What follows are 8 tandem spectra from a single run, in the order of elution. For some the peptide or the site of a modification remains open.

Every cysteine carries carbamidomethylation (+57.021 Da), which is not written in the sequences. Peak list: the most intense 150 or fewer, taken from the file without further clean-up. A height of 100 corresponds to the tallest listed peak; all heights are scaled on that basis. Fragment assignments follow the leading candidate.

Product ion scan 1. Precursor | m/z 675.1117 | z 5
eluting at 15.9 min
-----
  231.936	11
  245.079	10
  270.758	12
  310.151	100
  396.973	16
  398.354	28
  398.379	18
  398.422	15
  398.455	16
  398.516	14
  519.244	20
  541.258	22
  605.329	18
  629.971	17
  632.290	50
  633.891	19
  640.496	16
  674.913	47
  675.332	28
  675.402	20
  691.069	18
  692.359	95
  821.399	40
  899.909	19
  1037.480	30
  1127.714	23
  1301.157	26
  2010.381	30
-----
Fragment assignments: no assignments
Leading candidate: no peptide assigned

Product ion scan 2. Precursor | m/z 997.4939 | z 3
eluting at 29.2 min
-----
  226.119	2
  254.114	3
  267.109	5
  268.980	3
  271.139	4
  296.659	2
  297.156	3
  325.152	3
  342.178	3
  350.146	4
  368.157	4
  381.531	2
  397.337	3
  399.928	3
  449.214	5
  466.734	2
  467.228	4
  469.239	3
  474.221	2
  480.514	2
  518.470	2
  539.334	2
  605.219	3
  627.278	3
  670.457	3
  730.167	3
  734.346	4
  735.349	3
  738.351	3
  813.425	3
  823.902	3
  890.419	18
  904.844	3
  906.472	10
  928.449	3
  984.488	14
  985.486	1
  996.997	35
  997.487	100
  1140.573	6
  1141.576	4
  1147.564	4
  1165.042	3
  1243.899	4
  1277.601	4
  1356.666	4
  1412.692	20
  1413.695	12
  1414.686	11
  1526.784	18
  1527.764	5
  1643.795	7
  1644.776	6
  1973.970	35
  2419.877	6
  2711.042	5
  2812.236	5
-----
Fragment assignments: no assignments
Leading candidate: no confident match

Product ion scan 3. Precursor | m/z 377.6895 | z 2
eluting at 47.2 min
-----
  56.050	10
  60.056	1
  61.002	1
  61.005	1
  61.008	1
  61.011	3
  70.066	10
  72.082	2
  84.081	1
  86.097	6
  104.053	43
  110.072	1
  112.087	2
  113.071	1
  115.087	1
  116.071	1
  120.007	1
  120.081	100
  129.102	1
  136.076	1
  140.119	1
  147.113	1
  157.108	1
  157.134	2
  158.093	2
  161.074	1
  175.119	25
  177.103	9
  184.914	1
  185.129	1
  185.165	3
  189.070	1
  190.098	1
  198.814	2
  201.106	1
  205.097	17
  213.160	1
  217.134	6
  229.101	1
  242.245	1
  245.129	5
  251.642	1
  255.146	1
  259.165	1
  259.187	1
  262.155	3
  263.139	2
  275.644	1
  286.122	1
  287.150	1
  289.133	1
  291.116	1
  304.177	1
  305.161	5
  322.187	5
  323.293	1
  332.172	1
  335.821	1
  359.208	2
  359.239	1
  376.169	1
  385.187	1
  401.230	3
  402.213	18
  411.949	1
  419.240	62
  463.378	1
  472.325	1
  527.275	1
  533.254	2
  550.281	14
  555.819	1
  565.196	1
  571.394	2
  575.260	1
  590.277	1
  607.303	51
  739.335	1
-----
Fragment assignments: no assignments
Leading candidate: no reliable match

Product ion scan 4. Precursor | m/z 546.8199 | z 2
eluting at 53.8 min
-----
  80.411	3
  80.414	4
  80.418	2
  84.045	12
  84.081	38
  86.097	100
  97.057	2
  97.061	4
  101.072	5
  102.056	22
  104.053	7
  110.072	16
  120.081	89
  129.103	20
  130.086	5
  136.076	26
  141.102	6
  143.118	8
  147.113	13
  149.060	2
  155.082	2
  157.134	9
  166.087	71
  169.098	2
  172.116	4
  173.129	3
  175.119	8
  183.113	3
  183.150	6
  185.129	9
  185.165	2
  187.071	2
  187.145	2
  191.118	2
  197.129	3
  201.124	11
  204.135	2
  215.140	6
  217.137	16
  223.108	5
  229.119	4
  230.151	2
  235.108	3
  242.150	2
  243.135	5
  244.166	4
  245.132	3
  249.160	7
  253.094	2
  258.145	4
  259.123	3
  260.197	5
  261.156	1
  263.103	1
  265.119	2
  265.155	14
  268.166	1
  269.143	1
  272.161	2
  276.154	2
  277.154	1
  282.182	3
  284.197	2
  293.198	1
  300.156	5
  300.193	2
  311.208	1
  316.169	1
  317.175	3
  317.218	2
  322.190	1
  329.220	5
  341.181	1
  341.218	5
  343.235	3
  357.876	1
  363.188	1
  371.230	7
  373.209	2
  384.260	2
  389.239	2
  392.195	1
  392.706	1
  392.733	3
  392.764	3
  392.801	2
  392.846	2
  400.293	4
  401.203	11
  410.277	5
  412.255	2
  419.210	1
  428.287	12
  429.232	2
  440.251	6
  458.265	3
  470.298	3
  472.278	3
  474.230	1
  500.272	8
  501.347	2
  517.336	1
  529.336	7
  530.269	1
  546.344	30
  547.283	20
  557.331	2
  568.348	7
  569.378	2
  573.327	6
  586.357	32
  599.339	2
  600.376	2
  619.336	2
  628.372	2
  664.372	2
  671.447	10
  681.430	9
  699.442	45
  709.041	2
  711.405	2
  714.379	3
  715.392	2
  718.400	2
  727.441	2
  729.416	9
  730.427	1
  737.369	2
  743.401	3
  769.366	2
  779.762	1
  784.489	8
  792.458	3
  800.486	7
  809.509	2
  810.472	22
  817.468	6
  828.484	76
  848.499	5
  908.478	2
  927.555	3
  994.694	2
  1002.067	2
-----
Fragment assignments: no assignments
Leading candidate: no reliable match

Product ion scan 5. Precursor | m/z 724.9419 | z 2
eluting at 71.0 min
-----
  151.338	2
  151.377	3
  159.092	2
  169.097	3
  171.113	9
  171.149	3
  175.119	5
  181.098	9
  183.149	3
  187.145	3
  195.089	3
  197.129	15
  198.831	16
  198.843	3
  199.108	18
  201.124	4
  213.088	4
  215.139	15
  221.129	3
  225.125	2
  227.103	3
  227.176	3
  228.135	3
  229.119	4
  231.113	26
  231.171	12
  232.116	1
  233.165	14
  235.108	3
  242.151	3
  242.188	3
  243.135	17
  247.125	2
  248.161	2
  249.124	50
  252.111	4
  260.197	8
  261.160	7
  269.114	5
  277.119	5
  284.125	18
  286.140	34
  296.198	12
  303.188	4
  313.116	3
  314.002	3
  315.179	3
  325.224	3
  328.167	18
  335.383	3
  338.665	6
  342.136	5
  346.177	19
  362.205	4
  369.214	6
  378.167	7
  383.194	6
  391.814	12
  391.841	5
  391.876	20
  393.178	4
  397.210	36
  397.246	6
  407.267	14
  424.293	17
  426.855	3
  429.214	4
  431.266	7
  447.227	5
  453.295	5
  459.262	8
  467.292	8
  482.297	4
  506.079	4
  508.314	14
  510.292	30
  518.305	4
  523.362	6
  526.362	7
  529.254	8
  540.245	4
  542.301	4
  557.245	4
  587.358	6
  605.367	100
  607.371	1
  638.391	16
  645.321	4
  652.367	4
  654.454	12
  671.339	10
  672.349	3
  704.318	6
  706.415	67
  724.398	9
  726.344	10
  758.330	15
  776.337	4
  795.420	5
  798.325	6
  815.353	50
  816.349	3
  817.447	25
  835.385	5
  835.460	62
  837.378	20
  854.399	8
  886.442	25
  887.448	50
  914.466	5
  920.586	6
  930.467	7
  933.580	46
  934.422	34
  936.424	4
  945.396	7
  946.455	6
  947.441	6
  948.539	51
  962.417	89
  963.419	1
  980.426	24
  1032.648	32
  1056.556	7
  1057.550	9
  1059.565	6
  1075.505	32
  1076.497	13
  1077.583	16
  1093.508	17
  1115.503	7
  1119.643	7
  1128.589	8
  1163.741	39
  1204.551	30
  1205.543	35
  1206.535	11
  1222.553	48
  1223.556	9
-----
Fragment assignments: no assignments
Leading candidate: unknown
Several fragments fit a peptide of similar m/z: EFFTNHGFLEIETPTFIK/3 at m/z 724.04, with y(2) 260.197, b(2) 277.119, y(3) 407.267, y(4) 508.314, y(5) 605.367, y(6) 706.415, b(6) 776.337, y(7) 835.460, y(8) 948.539, b(8) 980.426, y(9) 1077.583, b(9) 1093.508, b(10) 1222.553

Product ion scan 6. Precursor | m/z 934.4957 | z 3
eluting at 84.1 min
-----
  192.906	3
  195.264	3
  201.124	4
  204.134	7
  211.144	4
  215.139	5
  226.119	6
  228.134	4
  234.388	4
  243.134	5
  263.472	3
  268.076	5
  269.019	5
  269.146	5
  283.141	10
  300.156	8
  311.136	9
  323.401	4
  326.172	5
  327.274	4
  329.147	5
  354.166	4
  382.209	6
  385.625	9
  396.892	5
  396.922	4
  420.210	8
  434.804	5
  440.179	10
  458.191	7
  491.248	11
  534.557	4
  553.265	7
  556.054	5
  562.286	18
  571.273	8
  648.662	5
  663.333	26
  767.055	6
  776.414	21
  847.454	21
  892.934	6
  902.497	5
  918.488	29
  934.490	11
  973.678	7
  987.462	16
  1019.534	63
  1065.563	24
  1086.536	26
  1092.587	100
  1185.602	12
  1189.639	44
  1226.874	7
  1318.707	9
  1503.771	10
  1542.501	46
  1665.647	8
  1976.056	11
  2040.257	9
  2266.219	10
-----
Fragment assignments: no assignments
Leading candidate: unknown

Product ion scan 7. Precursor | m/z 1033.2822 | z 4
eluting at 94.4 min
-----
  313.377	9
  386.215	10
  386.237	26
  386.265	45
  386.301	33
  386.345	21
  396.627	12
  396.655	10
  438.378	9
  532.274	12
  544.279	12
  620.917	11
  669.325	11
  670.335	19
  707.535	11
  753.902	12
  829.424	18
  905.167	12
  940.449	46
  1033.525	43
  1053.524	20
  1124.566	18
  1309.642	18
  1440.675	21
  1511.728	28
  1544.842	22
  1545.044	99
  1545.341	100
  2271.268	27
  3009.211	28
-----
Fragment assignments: no assignments
Leading candidate: not identified

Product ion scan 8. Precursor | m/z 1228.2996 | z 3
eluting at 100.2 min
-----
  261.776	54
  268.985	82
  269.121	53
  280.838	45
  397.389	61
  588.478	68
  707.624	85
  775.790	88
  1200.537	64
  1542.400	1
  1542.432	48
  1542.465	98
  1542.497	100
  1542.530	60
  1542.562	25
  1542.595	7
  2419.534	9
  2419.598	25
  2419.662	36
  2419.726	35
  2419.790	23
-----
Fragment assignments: no assignments
Leading candidate: none found

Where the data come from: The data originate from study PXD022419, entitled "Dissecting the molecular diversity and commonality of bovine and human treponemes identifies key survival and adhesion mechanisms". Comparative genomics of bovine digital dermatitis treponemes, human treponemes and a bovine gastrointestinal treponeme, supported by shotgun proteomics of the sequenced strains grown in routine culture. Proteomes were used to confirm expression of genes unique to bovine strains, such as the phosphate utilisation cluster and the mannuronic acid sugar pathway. Experimental condition: organism: Treponema phagedenis; material: cell pellet. The proteins had been digested by trypsin. Recorded on Q Exactive.